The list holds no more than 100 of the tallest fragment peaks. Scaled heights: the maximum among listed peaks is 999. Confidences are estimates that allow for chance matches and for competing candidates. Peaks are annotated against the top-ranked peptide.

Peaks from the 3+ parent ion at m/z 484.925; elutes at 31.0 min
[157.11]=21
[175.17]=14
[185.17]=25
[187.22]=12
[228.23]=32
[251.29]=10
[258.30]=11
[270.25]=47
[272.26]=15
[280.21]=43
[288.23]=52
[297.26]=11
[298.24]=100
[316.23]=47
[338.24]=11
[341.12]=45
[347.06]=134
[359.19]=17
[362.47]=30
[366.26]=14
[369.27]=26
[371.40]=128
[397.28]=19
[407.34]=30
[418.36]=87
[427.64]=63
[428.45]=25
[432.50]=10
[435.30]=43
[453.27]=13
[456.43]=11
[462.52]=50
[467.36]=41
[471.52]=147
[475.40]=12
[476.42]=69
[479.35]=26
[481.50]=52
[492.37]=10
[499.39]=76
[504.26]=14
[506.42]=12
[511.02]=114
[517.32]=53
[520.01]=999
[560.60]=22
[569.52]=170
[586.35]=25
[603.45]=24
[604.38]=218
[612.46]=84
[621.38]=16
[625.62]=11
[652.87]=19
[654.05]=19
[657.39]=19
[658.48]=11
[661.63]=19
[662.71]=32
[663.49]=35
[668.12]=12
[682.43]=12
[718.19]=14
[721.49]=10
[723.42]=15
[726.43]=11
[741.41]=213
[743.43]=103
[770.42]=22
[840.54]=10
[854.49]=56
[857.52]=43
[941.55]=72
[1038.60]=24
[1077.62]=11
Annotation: {"418.36": "y4", "517.32": "y5 +V", "604.38": "y6 +S", "741.41": "y7 +H", "371.40": "y7^2", "854.49": "y8 +L", "941.55": "y9 +S", "471.52": "y9^2", "1038.60": "y10 +P", "520.01": "y10^2", "347.06": "y10^3", "569.52": "y11^2 +V", "316.23": "b2 +EW", "157.11": "y1-H2O", "499.39": "y5-H2O", "586.35": "y6-H2O", "511.02": "y10-H2O^2", "298.24": "b2-H2O", "288.23": "a2"}
Ranked matches:
1. EWVPSLHSVGSVR, probability 99%
Modified residues: none
Explained intensity: 66%
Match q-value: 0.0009
Neutral mass: 1451.753 Da

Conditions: Sample conditions: run type: fraction series; organism: Candidatus Nanohaloarchaeum antarcticus with Halorubrum lacusprofundi (enrichment co-culture); material: cells (whole cell protein extract); extract: SDS-PAGE gel slice, in-gel trypsin digest; fraction: gel slice below 52 kDa. Proteolysis was carried out with trypsin. Acquired on Orbitrap Fusion Lumos. Fragment masses are of low resolution, good to about 0.5 m/z.